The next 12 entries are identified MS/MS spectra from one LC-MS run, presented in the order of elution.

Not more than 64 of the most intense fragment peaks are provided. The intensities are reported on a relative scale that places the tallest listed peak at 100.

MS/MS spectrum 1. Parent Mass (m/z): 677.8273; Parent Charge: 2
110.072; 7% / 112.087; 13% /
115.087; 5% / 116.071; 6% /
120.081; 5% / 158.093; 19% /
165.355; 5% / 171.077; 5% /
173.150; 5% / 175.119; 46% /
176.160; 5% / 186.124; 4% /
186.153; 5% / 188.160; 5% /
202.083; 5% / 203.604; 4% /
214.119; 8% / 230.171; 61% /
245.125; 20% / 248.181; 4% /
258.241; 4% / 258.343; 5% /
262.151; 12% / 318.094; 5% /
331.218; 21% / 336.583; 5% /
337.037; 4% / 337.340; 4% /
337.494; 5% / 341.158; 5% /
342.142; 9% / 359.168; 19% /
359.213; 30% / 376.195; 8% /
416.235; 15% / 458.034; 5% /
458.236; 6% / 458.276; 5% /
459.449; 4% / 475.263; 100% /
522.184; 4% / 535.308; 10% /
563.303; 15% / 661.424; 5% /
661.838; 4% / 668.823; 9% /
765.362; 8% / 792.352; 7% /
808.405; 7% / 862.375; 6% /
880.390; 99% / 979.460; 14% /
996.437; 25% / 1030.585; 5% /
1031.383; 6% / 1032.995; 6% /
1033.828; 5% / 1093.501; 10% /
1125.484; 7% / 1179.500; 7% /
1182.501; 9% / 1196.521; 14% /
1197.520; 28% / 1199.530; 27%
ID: (tmt)-EGFDSDVNSR
Estimated confidence: 99%
Modifications: a TMT 6/10/11-plex tag on the N-terminus
Precursor error: +2.7 ppm
Residues the ladder does not order: D4-S5
Peak assignments: {"475.263": "y4", "880.390": "b6", "230.171": "whole tag", "175.119": "y1", "359.213": "b1", "996.437": "y9", "331.218": "a1", "245.125": "y2-NH3", "158.093": "y1-NH3", "359.168": "y3-NH3", "416.235": "b2", "563.303": "b3", "979.460": "b7", "112.087": "immonium R-NH3", "262.151": "y2", "1093.501": "b8", "535.308": "a3", "668.823": "parent-H2O^2", "214.119": "int VN", "765.362": "b5", "376.195": "y3", "792.352": "y7", "458.236": "y4-NH3", "862.375": "b6-H2O", "318.094": "int DSD", "202.083": "int NS", "120.081": "immonium F", "186.124": "int VN-CO"}

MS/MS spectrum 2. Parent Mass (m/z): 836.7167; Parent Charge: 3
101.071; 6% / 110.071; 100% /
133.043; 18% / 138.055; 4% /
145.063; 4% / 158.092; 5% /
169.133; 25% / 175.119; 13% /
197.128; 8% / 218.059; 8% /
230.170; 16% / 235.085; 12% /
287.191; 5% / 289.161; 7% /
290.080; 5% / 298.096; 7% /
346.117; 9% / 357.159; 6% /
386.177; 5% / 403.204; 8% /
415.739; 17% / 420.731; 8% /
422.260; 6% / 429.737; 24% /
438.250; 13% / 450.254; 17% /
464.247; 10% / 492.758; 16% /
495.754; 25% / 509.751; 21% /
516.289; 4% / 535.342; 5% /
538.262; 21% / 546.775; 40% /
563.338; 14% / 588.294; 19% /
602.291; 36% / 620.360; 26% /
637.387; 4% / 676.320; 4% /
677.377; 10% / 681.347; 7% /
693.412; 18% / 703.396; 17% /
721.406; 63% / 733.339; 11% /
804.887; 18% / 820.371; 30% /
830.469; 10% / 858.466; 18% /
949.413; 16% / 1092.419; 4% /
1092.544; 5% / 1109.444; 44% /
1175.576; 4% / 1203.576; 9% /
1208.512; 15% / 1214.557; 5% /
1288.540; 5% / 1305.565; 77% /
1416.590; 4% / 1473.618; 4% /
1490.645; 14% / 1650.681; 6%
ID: (tmt)-GYIGTHC(cam)GQPVC(cam)ESGC(cam)LNGGR
Estimated confidence: 99%
Modifications: a TMT 6/10/11-plex tag on the N-terminus, carbamidomethylation on C7, carbamidomethylation on C12 and carbamidomethylation on C16
Precursor error: -1.0 ppm
Residues the ladder does not order: none
Peak assignments: {"110.071": "immonium H", "1305.565": "y12", "721.406": "b5", "1109.444": "y10", "602.291": "b9^2", "820.371": "y8", "620.360": "b4", "169.133": "int PV-CO", "429.737": "b6^2", "538.262": "b8^2", "509.751": "b7^2", "693.412": "a5", "133.043": "immonium C(cam)", "858.466": "b6", "450.254": "b2", "703.396": "b5-H2O", "230.170": "whole tag", "949.413": "y9", "1208.512": "y11", "563.338": "b3", "1490.645": "y14", "175.119": "y1", "733.339": "y7", "830.469": "a6", "346.117": "int C(cam)GQ", "1203.576": "b9", "420.731": "b6-H2O^2", "218.059": "int C(cam)G", "197.128": "int PV", "403.204": "y4", "289.161": "y3", "298.096": "int HC(cam)", "1650.681": "y15", "422.260": "a2", "357.159": "int PVC(cam)", "101.071": "immonium Q", "290.080": "int C(cam)E", "158.092": "y1-NH3", "287.191": "b1", "1288.540": "y12-NH3", "535.342": "a3", "386.177": "y4-NH3", "1092.419": "y10-NH3", "1175.576": "a9", "516.289": "y5", "1473.618": "y14-NH3", "676.320": "y6", "1416.590": "y13-NH3"}

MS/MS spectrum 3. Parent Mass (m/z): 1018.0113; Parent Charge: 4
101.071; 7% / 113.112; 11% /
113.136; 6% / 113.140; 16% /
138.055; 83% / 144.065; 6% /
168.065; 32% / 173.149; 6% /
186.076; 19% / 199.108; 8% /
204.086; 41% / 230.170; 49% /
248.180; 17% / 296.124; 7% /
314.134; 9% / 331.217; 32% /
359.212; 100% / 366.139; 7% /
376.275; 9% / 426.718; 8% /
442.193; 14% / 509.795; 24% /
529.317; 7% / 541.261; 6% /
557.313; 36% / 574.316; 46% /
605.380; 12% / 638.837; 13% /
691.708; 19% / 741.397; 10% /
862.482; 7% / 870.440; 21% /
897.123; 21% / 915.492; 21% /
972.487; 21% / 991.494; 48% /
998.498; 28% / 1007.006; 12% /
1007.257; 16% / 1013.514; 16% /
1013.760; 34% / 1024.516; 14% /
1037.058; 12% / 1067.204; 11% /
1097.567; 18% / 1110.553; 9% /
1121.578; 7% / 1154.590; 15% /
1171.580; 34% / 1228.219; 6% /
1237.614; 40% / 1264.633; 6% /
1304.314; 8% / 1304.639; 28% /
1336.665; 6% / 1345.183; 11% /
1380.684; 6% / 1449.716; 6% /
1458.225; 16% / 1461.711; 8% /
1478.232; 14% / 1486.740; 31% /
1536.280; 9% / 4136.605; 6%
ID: (tmt)-EPTPSEQVGPEGSGSAAGESRPILTEEERQEQTK(tmt)
Estimated confidence: 90%
Modifications: a TMT 6/10/11-plex tag on the N-terminus and a TMT 6/10/11-plex tag on K34
Precursor error: -3.1 ppm
Residues the ladder does not order: P2-T3, P4-S5, P10-E11, G12-E19, S20-R21, P22-E26, Q30-E31, Q32-T33
Peak assignments: {"359.212": "b1", "230.170": "whole tag", "991.494": "y26^3", "574.316": "y7^2", "1237.614": "y33^3", "557.313": "b3", "1171.580": "y31^3", "1013.760": "parent-NH3^4", "331.217": "a1", "1486.740": "y26^2", "998.498": "b7", "509.795": "y6^2", "915.492": "y13^2", "897.123": "y23^3", "870.440": "b6", "972.487": "y25^3", "691.708": "y15^3", "1097.567": "b8", "1458.225": "y25^2", "1013.514": "parent-H2O^4", "1154.590": "b9", "1478.232": "y26-NH3^2", "442.193": "int PSEQ", "1024.516": "y27^3", "638.837": "y8^2", "1037.058": "y15^2", "605.380": "y3", "1067.204": "y28^3", "1345.183": "y23^2", "741.397": "b5", "1536.280": "y27^2", "376.275": "y1", "314.134": "int PSE", "1461.711": "b27^2", "199.108": "int PT", "529.317": "a3", "296.124": "int PSE-H2O", "101.071": "immonium Q", "862.482": "y5", "1121.578": "y17-NH3^2", "1336.665": "y23-NH3^2", "1264.633": "y21-NH3^2", "1380.684": "b11", "1449.716": "y25-NH3^2", "541.261": "int PSEQV"}

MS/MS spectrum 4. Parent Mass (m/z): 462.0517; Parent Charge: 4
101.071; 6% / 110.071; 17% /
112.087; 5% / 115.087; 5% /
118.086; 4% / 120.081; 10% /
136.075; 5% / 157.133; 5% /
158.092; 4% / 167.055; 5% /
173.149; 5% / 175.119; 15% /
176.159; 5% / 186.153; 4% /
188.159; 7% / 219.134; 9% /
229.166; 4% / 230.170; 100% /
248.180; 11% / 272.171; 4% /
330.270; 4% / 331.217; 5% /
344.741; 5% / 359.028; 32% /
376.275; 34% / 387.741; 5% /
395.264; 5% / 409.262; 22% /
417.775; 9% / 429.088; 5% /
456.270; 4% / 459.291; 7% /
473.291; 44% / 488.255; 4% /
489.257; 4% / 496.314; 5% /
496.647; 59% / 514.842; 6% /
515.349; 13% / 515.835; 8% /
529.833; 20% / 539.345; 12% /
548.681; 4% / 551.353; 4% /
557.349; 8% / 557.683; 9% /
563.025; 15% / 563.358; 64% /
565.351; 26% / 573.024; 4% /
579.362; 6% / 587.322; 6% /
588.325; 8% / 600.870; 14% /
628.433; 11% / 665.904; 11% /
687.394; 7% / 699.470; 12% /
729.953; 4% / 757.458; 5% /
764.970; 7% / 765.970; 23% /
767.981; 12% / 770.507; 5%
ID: (tmt)-TK(tmt)EQLAALRK(tmt)
Estimated confidence: 99%
Modifications: a TMT 6/10/11-plex tag on the N-terminus, a TMT 6/10/11-plex tag on K2 and a TMT 6/10/11-plex tag on K10
Precursor error: -2.1 ppm
Residues the ladder does not order: L8-R9
Peak assignments: {"230.170": "whole tag", "473.291": "b4^2", "376.275": "y1", "565.351": "b6^2", "409.262": "b3^2", "529.833": "b5^2", "600.870": "b7^2", "515.349": "y2-NH3", "699.470": "y4-NH3", "628.433": "y3-NH3", "514.842": "y7^2", "579.362": "y8^2", "101.071": "immonium Q", "770.507": "y5-NH3", "112.087": "immonium R-NH3", "344.741": "b2^2", "331.217": "b1"}

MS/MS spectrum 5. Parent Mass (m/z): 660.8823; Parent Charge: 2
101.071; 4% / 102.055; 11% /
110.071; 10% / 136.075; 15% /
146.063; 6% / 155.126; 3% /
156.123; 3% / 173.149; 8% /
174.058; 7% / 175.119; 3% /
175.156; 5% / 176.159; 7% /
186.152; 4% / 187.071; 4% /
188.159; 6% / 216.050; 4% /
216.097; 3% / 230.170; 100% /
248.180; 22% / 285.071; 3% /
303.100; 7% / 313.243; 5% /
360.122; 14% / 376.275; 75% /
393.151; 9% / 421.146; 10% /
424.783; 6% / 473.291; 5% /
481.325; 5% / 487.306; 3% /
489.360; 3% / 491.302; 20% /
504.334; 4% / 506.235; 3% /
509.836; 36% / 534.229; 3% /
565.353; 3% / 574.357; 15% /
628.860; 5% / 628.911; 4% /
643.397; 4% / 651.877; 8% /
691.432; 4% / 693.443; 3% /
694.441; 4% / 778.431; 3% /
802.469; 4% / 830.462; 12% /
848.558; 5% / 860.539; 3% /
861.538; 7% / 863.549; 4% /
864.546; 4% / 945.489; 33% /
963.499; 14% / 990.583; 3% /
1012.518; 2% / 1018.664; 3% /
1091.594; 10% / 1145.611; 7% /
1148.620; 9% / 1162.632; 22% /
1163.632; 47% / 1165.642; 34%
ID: (ac)-MEGLK(tmt)DK(tmt)
Estimated confidence: 99%
Modifications: acetylation on the N-terminus, a TMT 6/10/11-plex tag on K5 and a TMT 6/10/11-plex tag on K7
Precursor error: -1.8 ppm
Residues the ladder does not order: none
Peak assignments: {"230.170": "whole tag", "376.275": "y1", "509.836": "y5^2", "945.489": "b6", "491.302": "y2", "574.357": "y6^2", "360.122": "b3", "830.462": "b5", "102.055": "immonium E", "651.877": "parent-H2O^2", "303.100": "b2", "174.058": "b1", "146.063": "a1", "848.558": "y3", "481.325": "y4^2", "473.291": "y2-H2O", "802.469": "a5", "643.397": "int GLK(tmt)D", "1018.664": "y5", "565.353": "y6-H2O^2"}

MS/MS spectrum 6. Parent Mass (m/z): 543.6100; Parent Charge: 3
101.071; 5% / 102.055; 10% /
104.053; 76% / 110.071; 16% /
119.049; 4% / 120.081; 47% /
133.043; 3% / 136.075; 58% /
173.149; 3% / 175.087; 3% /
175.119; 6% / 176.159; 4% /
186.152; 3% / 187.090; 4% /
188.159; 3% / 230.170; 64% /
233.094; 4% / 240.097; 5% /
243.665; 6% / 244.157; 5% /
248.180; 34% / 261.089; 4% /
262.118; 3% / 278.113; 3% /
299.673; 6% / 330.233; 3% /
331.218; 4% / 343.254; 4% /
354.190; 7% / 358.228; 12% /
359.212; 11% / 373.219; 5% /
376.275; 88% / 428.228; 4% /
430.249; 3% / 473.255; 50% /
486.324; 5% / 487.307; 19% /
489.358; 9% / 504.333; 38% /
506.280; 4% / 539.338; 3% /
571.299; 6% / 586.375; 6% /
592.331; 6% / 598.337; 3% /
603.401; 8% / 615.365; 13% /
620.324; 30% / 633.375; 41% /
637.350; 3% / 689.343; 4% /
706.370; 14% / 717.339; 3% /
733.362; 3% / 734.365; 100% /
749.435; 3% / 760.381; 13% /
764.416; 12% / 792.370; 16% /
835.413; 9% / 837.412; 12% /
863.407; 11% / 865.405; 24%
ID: (tmt)-QDFNMMEQK(tmt)
Estimated confidence: 99%
Modifications: a TMT 6/10/11-plex tag on the N-terminus and a TMT 6/10/11-plex tag on K9
Precursor error: -1.4 ppm
Residues the ladder does not order: none
Peak assignments: {"734.365": "b4", "376.275": "y1", "104.053": "immonium M", "230.170": "whole tag", "473.255": "b2", "120.081": "immonium F", "633.375": "y3", "504.333": "y2", "620.324": "b3", "865.405": "b5", "487.307": "y2-NH3", "706.370": "a4", "615.365": "y3-H2O", "837.412": "a5", "764.416": "y4", "358.228": "b1", "102.055": "immonium E", "592.331": "a3", "244.157": "y2-NH3^2", "101.071": "immonium Q", "486.324": "y2-H2O", "233.094": "int ME-CO", "261.089": "int ME", "330.233": "a1", "262.118": "int FN", "717.339": "b4-NH3"}

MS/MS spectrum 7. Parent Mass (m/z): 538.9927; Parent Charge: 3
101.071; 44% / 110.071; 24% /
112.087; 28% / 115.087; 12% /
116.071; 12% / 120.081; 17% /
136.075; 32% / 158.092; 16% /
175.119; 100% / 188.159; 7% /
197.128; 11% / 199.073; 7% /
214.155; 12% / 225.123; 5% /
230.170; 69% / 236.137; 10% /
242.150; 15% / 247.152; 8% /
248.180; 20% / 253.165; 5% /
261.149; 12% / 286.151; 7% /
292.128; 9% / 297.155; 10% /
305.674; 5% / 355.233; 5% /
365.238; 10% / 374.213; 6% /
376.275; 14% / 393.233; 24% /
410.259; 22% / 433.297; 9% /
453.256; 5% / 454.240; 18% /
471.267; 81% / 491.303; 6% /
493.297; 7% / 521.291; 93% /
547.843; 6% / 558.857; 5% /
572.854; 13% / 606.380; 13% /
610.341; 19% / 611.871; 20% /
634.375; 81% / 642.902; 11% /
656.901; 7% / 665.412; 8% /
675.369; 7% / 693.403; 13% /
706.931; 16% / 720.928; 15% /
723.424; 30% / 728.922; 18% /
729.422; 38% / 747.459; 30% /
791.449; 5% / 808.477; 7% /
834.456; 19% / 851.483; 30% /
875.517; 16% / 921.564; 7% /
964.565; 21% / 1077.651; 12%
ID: (tmt)-YQLLQLRPAQR
Estimated confidence: 99%
Modifications: a TMT 6/10/11-plex tag on the N-terminus
Precursor error: -0.4 ppm
Residues the ladder does not order: L6-R7
Peak assignments: {"175.119": "y1", "521.291": "b2", "634.375": "b3", "471.267": "y4", "230.170": "whole tag", "101.071": "immonium Q", "136.075": "immonium Y", "723.424": "y6-NH3", "747.459": "b4", "851.483": "y7-NH3", "112.087": "immonium R-NH3", "393.233": "b1", "964.565": "y8-NH3", "611.871": "y10^2", "610.341": "y5-NH3", "454.240": "y4-NH3", "158.092": "y1-NH3", "875.517": "b5", "242.150": "int QL", "720.928": "b10^2", "606.380": "a3", "572.854": "b7^2", "1077.651": "y9-NH3", "214.155": "int QL-CO", "297.155": "int PAQ", "365.238": "a1", "236.137": "y4^2", "493.297": "a2", "656.901": "b9^2", "286.151": "y2-NH3", "547.843": "y9^2", "374.213": "y3", "491.303": "y8^2", "355.233": "int QLL", "305.674": "y5-NH3^2", "453.256": "y4-H2O"}

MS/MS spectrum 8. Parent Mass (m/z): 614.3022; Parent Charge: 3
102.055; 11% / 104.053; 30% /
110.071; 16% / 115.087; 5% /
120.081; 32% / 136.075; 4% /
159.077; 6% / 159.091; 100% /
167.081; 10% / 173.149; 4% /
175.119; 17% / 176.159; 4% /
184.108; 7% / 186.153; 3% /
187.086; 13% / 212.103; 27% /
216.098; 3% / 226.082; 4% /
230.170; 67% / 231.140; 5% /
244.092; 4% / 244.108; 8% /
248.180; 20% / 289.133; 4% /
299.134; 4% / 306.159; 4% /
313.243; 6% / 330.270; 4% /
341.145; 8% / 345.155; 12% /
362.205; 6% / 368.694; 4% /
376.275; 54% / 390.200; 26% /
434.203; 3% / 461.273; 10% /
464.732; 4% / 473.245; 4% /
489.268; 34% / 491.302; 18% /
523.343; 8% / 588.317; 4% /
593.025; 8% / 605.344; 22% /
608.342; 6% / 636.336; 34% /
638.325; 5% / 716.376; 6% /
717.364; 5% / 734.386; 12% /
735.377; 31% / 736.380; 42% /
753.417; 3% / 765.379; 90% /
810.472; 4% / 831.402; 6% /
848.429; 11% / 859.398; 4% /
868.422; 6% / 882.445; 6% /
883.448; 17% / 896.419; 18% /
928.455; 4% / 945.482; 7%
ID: (tmt)-C(cam)VFEMPNENDK(tmt)
Estimated confidence: 99%
Modifications: a TMT 6/10/11-plex tag on the N-terminus, carbamidomethylation on C1 and a TMT 6/10/11-plex tag on K11
Precursor error: -2.9 ppm
Residues the ladder does not order: none
Peak assignments: {"765.379": "b4", "230.170": "whole tag", "376.275": "y1", "636.336": "b3", "489.268": "b2", "120.081": "immonium F", "104.053": "immonium M", "212.103": "int PN", "390.200": "b1", "605.344": "y3", "896.419": "b5", "491.302": "y2", "734.386": "y4", "102.055": "immonium E", "848.429": "y5", "461.273": "a2", "341.145": "int PNE", "184.108": "int PN-CO", "945.482": "y6", "608.342": "a3", "362.205": "a1", "868.422": "a5", "716.376": "y4-H2O", "831.402": "y5-NH3", "717.364": "y4-NH3", "928.455": "y6-NH3", "244.092": "int NE", "473.245": "y6^2", "226.082": "int NE-H2O", "464.732": "y6-NH3^2", "588.317": "y3-NH3", "216.098": "int NE-CO"}

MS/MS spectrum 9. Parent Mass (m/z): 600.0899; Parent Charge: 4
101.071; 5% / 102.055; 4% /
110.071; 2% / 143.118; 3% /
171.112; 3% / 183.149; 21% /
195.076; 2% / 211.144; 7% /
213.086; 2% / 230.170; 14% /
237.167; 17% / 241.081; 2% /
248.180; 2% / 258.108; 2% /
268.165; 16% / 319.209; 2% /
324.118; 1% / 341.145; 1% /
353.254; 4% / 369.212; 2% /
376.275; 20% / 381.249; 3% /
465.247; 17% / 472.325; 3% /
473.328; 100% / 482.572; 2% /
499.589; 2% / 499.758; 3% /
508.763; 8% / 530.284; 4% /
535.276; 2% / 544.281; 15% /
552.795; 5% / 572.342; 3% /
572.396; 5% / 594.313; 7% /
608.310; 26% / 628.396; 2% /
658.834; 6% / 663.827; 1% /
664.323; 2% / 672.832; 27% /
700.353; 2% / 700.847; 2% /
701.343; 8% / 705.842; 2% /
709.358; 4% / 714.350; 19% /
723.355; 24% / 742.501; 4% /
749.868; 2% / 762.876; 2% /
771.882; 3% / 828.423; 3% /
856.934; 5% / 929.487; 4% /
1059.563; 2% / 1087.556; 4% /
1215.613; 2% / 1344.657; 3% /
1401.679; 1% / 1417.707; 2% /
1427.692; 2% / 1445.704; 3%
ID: (tmt)-RLEGEDSAQETPIGLVPK(tmt)
Estimated confidence: 99%
Modifications: a TMT 6/10/11-plex tag on the N-terminus and a TMT 6/10/11-plex tag on K18
Precursor error: -0.5 ppm
Residues the ladder does not order: R1-E3, G4-D6
Peak assignments: {"473.328": "y2", "672.832": "b10^2", "608.310": "b9^2", "723.355": "b11^2", "183.149": "int PI-CO", "376.275": "y1", "714.350": "b11-H2O^2", "465.247": "b6^2", "237.167": "y2^2", "268.165": "int PIG", "544.281": "b8^2", "230.170": "whole tag", "508.763": "b7^2", "211.144": "int PI", "856.934": "b14^2", "101.071": "immonium Q", "572.396": "y3", "929.487": "b6", "742.501": "y5", "1087.556": "b8", "102.055": "immonium E", "499.758": "b7-H2O^2", "1445.704": "b11", "381.249": "int PIGL", "143.118": "int IG-CO", "171.112": "int IG", "828.423": "b13^2", "771.882": "b12^2", "1344.657": "b10", "535.276": "b8-H2O^2", "1427.692": "b11-H2O", "1215.613": "b9", "664.323": "b10-NH3^2", "762.876": "b12-H2O^2", "1417.707": "a11", "1059.563": "a8", "628.396": "b3", "369.212": "int TPIG", "258.108": "int QE", "663.827": "b10-H2O^2"}

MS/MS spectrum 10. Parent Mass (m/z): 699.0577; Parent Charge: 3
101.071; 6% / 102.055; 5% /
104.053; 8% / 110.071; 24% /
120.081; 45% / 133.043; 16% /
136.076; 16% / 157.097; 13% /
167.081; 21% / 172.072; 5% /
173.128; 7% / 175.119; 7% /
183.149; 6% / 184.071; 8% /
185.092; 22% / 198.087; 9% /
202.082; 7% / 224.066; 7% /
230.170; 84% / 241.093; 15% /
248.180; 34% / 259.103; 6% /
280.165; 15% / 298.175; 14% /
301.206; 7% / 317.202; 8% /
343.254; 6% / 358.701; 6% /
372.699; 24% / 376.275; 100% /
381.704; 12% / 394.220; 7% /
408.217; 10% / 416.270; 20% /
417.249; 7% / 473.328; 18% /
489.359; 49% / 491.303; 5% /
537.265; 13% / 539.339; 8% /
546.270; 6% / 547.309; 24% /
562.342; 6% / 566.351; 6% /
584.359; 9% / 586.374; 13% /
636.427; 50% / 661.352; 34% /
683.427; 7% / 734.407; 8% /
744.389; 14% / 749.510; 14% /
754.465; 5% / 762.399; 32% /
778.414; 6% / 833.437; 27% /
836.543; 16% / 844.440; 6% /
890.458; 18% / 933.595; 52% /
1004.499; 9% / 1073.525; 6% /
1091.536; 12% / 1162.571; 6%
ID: (tmt)-SVMNTAGNSAPSLFLK(tmt)
Estimated confidence: 99%
Modifications: a TMT 6/10/11-plex tag on the N-terminus and a TMT 6/10/11-plex tag on K16
Precursor error: -1.7 ppm
Residues the ladder does not order: none
Peak assignments: {"376.275": "y1", "230.170": "whole tag", "933.595": "y6", "636.427": "y3", "489.359": "y2", "120.081": "immonium F", "661.352": "b4", "762.399": "b5", "833.437": "b6", "547.309": "b3", "185.092": "int PS", "167.081": "int PS-H2O", "416.270": "b2", "890.458": "b7", "836.543": "y5", "241.093": "int GNS-H2O", "280.165": "int PSL-H2O", "744.389": "b5-H2O", "298.175": "int PSL", "749.510": "y4", "157.097": "int PS-CO", "1091.536": "b9", "1004.499": "b8", "104.053": "immonium M", "734.407": "a5", "317.202": "b1", "184.071": "int NS-H2O", "202.082": "int NS", "259.103": "int GNS", "1073.525": "b9-H2O", "1162.571": "b10", "172.072": "int GN"}

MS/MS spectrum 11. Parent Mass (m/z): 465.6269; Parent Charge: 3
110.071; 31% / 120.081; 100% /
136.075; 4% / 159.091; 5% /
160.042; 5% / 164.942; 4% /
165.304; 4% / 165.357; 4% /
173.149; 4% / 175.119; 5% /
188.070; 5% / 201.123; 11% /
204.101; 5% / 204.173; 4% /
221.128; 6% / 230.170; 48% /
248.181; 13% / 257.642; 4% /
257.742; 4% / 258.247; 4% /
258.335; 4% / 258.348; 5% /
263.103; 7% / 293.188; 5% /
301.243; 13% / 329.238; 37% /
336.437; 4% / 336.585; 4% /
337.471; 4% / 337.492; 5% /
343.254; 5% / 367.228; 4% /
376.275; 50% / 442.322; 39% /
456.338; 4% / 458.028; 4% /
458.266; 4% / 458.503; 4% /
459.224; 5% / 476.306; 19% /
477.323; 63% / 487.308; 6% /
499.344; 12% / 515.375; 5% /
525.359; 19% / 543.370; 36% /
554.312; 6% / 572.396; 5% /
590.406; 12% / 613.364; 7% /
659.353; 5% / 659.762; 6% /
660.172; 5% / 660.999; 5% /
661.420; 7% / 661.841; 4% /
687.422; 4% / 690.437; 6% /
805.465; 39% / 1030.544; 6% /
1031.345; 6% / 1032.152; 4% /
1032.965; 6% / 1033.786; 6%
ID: (tmt)-VLTFDLTK(tmt)
Estimated confidence: 99%
Modifications: a TMT 6/10/11-plex tag on the N-terminus and a TMT 6/10/11-plex tag on K8
Precursor error: +0.2 ppm
Residues the ladder does not order: none
Peak assignments: {"120.081": "immonium F", "477.323": "y2", "376.275": "y1", "230.170": "whole tag", "805.465": "b5", "442.322": "b2", "329.238": "b1", "543.370": "b3", "525.359": "b3-H2O", "301.243": "a1", "590.406": "y3", "263.103": "int FD", "690.437": "b4", "572.396": "y3-H2O", "515.375": "a3", "687.422": "y4-H2O"}

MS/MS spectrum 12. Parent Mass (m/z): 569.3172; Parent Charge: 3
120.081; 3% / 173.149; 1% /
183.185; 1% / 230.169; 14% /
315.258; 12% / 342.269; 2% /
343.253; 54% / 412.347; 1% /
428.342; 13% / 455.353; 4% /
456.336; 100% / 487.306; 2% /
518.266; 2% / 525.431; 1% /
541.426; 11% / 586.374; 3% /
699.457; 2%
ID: (tmt)-GLSVLLFNDGTQGR
Estimated confidence: 90%
Modifications: a TMT 6/10/11-plex tag on the N-terminus
Precursor error: -3.7 ppm
Residues the ladder does not order: G1-S3, L6-D9, G10-R14
Peak assignments: {"230.169": "whole tag", "120.081": "immonium F", "586.374": "b4", "699.457": "b5", "518.266": "y5", "487.306": "b3"}

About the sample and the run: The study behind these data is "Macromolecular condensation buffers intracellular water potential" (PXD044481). The sample comes from Mus musculus. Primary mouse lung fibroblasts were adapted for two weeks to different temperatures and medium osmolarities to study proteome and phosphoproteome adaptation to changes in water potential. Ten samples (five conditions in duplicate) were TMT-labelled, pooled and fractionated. Sample details: material: primary lung fibroblasts; tmt channels: control, hypoosmotic, hyperosmotic, low temperature, high temperature (duplicates) mixed in one run. Cleaved with trypsin. How were the spectra acquired? On Q Exactive, using HCD.